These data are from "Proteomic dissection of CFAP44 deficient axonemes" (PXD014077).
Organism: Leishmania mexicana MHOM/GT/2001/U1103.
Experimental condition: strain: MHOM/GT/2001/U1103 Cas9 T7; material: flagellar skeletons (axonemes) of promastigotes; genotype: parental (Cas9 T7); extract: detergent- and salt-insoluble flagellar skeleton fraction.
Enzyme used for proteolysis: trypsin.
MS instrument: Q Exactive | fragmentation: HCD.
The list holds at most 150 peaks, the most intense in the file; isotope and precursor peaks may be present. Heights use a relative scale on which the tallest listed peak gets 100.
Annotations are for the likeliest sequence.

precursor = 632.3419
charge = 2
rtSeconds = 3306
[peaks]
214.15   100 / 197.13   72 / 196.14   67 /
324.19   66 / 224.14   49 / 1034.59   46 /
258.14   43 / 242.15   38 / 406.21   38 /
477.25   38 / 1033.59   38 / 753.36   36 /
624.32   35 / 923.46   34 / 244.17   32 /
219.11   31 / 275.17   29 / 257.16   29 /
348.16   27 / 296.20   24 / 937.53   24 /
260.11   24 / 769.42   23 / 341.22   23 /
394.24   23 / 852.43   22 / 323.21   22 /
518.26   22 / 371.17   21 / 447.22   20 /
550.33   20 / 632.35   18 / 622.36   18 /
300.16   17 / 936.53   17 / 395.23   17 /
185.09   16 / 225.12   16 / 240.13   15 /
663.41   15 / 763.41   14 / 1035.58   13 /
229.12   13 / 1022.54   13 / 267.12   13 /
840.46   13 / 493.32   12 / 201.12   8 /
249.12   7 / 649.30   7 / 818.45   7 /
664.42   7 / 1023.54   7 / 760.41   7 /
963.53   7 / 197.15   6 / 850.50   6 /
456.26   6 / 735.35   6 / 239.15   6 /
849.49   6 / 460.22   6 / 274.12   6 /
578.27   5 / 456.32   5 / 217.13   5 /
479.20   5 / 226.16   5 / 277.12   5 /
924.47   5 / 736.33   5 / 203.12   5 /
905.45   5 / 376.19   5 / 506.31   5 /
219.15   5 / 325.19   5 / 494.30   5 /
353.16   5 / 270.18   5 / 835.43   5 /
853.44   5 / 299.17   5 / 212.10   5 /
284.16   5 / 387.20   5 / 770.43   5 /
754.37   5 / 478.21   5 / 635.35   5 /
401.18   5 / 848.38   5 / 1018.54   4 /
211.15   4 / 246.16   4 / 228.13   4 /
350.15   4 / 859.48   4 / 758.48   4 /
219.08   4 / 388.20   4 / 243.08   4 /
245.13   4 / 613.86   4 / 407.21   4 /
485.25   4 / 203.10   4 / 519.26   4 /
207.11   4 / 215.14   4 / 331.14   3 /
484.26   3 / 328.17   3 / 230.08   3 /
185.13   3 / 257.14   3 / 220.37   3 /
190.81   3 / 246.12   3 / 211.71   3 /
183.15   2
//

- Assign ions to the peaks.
  y2 +QK at 275.17; y3 +M at 406.21; y4 +A at 477.25; y5 +F at 624.32; y6 +E at 753.36; y7 +V at 852.43; y8 +A at 923.46; y9 +V at 1022.54; b2 +QL at 242.15; b3 +V at 341.22; y2-H2O at 257.16; y2-NH3 at 258.14; y4-NH3 at 460.22; y6-H2O at 735.35; y6-NH3 at 736.33; y8-H2O at 905.45; b2-H2O at 224.14; b2-NH3 at 225.12; b3-H2O at 323.21; b3-NH3 at 324.19; b4-H2O at 394.24; b4-NH3 at 395.23; b5-H2O at 493.32; b6-H2O at 622.36; b7-H2O at 769.42; b8-H2O at 840.46; a2 at 214.15; int(VE-CO) at 201.12; int(FA) at 219.11; int(VE) at 229.12; int(EF-CO) at 249.12; int(MQ) at 260.11; int(VAV) at 270.18; int(EF) at 277.12; int(AVE) at 300.16; int(AMQ) at 331.14; int(EFA) at 348.16; int(FAM) at 350.15; int(VEF) at 376.19; int(AVEF) at 447.22; int(FAMQ) at 478.21; int(EFAM) at 479.20; b3-NH3 13C at 325.19; y6 13C at 754.37; b7-H2O 13C at 770.43; y7 13C at 853.44; y8 13C at 924.47; y9 13C at 1023.54

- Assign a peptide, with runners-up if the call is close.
  QLVAVEFAMQK
Match confidence: 99%

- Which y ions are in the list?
  y2, y3, y4, y5, y6, y7, y8 and y9.

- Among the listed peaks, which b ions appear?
  b2 and b3.